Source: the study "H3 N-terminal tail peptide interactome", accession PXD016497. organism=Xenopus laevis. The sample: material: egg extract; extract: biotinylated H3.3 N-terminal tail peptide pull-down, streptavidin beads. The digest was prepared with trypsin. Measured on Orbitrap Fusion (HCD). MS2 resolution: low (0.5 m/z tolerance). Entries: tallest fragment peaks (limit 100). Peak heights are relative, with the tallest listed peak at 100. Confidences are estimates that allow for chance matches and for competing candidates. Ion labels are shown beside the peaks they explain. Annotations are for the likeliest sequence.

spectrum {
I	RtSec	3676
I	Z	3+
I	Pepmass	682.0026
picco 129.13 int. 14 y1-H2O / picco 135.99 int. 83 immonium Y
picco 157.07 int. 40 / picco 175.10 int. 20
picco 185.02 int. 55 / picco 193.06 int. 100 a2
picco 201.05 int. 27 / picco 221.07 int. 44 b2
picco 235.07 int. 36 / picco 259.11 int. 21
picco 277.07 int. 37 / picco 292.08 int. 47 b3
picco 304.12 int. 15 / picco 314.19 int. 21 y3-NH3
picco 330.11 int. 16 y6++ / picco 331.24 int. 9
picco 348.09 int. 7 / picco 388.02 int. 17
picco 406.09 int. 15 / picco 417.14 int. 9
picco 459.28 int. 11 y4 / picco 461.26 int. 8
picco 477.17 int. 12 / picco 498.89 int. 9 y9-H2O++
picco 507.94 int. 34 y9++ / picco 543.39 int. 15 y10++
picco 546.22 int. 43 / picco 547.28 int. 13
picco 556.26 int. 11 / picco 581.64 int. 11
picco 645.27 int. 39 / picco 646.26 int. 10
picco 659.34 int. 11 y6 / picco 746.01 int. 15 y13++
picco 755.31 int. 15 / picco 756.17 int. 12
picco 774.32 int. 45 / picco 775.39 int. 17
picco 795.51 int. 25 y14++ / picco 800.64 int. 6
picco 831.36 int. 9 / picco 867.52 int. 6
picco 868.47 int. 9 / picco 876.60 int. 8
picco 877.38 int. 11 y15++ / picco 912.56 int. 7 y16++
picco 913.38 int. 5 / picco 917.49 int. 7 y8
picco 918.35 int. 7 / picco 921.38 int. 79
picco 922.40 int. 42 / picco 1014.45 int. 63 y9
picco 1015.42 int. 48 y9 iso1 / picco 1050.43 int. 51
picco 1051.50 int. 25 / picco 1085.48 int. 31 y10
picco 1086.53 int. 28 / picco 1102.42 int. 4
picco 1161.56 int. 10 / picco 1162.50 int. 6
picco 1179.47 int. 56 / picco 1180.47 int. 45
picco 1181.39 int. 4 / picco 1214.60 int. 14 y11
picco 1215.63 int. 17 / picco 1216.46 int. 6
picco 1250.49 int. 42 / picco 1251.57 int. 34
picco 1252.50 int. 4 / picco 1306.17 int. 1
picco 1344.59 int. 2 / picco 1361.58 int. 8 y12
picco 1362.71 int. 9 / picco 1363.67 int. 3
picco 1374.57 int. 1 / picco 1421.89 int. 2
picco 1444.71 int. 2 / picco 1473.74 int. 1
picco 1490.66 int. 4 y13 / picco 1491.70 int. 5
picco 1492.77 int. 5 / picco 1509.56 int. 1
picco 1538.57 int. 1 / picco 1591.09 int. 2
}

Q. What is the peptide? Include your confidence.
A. GYAYVEFEAPEEAEKALK
How sure: 0.99